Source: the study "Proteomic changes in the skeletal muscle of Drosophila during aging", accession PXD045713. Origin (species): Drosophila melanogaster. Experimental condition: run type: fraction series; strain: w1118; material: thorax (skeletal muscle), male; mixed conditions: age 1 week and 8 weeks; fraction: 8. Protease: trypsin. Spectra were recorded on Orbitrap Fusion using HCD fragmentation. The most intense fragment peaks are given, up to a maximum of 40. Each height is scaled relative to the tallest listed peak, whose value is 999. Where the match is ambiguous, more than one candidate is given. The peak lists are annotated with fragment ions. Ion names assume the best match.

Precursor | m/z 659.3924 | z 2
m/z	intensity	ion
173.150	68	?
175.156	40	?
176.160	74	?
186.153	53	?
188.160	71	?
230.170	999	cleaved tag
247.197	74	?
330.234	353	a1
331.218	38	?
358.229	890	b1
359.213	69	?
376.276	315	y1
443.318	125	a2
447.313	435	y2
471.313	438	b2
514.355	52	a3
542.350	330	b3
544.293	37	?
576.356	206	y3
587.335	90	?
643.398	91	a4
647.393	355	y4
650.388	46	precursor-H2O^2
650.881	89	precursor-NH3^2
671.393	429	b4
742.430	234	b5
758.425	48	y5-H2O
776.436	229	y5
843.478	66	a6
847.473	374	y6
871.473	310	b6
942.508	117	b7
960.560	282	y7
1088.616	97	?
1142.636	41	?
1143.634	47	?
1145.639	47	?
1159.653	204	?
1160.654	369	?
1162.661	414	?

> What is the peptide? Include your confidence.
(tmt)-QLAEAEAK(tmt)
Estimated confidence: very strong, 99%